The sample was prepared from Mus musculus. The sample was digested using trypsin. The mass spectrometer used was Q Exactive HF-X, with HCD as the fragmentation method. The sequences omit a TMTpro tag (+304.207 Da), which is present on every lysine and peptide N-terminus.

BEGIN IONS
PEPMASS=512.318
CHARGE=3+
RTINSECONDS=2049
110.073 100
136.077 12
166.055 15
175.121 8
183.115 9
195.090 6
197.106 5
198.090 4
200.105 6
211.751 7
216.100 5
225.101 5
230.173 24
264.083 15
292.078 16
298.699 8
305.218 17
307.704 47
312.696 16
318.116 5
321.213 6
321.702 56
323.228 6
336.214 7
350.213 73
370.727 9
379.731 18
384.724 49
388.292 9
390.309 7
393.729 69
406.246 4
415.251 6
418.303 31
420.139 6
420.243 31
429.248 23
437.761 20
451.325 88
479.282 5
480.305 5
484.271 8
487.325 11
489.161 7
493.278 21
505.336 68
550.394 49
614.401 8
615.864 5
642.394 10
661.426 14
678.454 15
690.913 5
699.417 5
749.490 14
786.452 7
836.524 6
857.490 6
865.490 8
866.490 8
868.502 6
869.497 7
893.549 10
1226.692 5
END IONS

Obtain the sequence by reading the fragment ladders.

With m/z 512.318 and charge 3+, the precursor has a neutral mass of 1533.932 Da.

The y ladder begins at 19.018 (water plus a proton) and is read from the C-terminus:
y1 451.325: +432.307 = K(+304.21)
y2 550.394: +99.069 = V
y3 678.454: +128.060 = Q
y4 749.490: +71.036 = A
y5 836.524: +87.034 = S
y6 893.549: +57.025 = G
Whole peptide (MH+) minus the last y ion: 641.39 = an unread stretch

b series, N-terminal residue first, counted from a proton (1.007):
b1 418.303: +417.296 = L/I with the terminal +304.21
b2 505.336: +87.033 = S
b3 642.394: +137.058 = H
b4 699.417: +57.023 = G
b5 786.452: +87.035 = S
b6 857.490: +71.038 = A
Subtracting water and the last b ion from MH+: 659.44 = an unread stretch

Answer: the peptide is LSHGSAQVK, with calculated mass 1533.912 Da. The mass differences alone cannot distinguish L from I.

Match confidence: very high
Matched peaks:
m/z 110.07: imm H
m/z 451.33: y1
m/z 350.21: b4^2
m/z 393.73: b5^2
m/z 505.34: b2
m/z 321.70: b3^2
m/z 384.72: b5-H2O^2
m/z 550.39: y2
m/z 420.24: b6-H2O^2
m/z 418.30: b1
m/z 429.25: b6^2
m/z 493.28: b7^2
m/z 305.22: tag ion
m/z 312.70: b3-H2O^2
m/z 678.45: y3
m/z 749.49: y4
m/z 661.43: y3-NH3
m/z 487.33: b2-H2O
m/z 893.55: y6
m/z 642.39: b3
m/z 614.40: a3
m/z 484.27: b7-H2O^2
m/z 786.45: b5
m/z 390.31: a1
m/z 195.09: int. HG
m/z 200.11: int. AQ
m/z 857.49: b6
m/z 836.52: y5
m/z 699.42: b4
m/z 225.10: int. SH
m/z 197.11: int. SH-CO
m/z 216.10: int. GSA
m/z 198.09: int. GSA-H2O